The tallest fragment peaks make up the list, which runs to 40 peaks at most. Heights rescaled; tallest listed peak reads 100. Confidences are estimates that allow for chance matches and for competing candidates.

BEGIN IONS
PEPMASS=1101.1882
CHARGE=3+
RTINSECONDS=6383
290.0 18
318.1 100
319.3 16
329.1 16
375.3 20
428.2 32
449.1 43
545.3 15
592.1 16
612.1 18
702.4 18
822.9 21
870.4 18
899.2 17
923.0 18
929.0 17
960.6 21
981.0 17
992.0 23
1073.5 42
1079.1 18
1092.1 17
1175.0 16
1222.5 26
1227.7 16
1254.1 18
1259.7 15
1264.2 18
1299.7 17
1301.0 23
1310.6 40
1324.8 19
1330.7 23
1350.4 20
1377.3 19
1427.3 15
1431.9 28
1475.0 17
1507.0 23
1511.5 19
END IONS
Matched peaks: 428.2 (y4); 960.6 (y9); 1259.7 (y12); 992.0 (y19^2); 1073.5 (y20^2); 1310.6 (y24^2); 1427.3 (y26^2); 318.1 (b3); 449.1 (b4); 612.1 (b5); 290.0 (a3)
Plausible peptides:
#1 [+42.0106]-AGFMYAPYNVYQGYGGNFGQNPHVAQPLAK, 90%
PTMs: acetylation on the N-terminus
Formula: C153H213N39O42S
Calculated mass: 3300.5451 Da
Mass error: -0.7 ppm
Explained intensity: 40%
Bonds covered: 9 of 29
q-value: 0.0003
Organism: Xenopus laevis
Observed mass: 3300.543 Da
Stretches of unproven order: A1-F3, P7-V10, Q12-F18, G19-N21, P22-Q26, P27-K30

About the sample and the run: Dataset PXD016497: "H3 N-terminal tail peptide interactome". This one is from Xenopus laevis. The sample: material: egg extract; extract: biotinylated H3.3 N-terminal tail peptide pull-down, streptavidin beads. Proteins were digested with trypsin. Spectra from Orbitrap Fusion, fragmentation method HCD. Expect fragment mass errors of up to 0.5 m/z.